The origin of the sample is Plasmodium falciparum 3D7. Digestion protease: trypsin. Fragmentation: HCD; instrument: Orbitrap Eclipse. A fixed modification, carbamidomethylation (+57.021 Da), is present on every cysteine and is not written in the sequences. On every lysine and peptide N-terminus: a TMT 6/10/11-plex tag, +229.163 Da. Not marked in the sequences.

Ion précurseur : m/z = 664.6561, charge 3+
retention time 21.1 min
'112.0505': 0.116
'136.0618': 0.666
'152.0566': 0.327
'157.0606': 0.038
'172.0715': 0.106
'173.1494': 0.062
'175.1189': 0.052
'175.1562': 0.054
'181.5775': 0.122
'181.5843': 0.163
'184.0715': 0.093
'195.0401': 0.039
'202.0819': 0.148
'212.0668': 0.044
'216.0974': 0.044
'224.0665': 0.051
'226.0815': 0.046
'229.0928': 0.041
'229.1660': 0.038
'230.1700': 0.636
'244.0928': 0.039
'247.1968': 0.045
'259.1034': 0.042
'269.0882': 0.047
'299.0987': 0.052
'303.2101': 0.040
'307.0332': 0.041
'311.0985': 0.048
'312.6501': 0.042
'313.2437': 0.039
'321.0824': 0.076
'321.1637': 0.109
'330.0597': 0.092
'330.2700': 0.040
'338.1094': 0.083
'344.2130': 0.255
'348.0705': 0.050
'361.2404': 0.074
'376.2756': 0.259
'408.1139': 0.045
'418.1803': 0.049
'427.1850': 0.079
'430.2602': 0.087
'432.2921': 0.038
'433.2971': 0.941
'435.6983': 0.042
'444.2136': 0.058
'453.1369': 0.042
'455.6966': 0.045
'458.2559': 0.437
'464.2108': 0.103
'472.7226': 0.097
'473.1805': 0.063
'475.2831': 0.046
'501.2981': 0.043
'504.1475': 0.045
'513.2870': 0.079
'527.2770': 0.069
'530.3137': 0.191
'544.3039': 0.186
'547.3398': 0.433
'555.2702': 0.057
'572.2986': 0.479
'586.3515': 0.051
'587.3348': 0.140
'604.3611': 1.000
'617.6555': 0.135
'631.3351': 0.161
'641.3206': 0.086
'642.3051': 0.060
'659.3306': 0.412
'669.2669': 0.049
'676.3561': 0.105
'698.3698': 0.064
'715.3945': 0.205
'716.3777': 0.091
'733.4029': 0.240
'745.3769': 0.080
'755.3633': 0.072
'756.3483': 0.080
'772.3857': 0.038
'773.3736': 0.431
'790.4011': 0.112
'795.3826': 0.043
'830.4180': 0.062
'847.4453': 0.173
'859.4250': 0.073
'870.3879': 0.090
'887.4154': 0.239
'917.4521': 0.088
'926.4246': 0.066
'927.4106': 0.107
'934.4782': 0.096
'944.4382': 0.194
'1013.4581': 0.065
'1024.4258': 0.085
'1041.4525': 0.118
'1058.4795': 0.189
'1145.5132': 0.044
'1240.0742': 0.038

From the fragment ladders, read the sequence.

Precursor record: m/z 664.6561 | charge 3+ | neutral mass 1990.946 Da.

Starting from water plus a proton (19.018), the y series reads from the C-terminus:
y1 376.2756: +357.2578 = K(+229.16)
y2 433.2971: +57.0215 = G
y3 547.3398: +114.0427 = N
y4 604.3611: +57.0213 = G
y5 733.4029: +129.0418 = E
y6 847.4453: +114.0424 = N
y7 934.4782: +87.0329 = S
Gap from the last y ion to MH+: 1057.48 = residues not identified by this step

The b ions, taken from the N-terminus, build up from a proton (1.007):
b1 344.2130: +343.2057 = N with the terminal +229.16
b2 458.2559: +114.0429 = N
b3 572.2986: +114.0427 = N
b4 659.3306: +87.0320 = S
b5 773.3736: +114.0430 = N
b6 887.4154: +114.0418 = N
b7 944.4382: +57.0228 = G
b8 1058.4795: +114.0413 = N
b9 1145.5132: +87.0337 = S

So the match is NNNSNNGNSNEGNGK, and its mass works out to 1990.946 Da.

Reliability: 0.99
Peak assignments:
ion	m/z
int NG	172.0715
int NS-H2O	184.0715
int NS	202.0819
int NE-CO	216.0974
int NE-H2O	226.0815
int NN	229.0928
cleaved tag	230.1700
int NE	244.0928
int GNS	259.1034
b1	344.2130
y1	376.2756
a2	430.2602
y2	433.2971
b2	458.2559
y3-NH3	530.3137
a3	544.3039
y3	547.3398
b3-NH3	555.2702
b3	572.2986
y4-H2O	586.3515
y4-NH3	587.3348
y4	604.3611
a4	631.3351
b4-H2O	641.3206
b4-NH3	642.3051
b4	659.3306
y5-H2O	715.3945
y5-NH3	716.3777
y5	733.4029
a5	745.3769
b5-H2O	755.3633
b5-NH3	756.3483
b5	773.3736
y6-NH3	830.4180
y6	847.4453
a6	859.4250
b6-NH3	870.3879
b6	887.4154
y7-NH3	917.4521
b7-H2O	926.4246
b7-NH3	927.4106
y7	934.4782
b7	944.4382
b8-NH3	1041.4525
b8	1058.4795
b9	1145.5132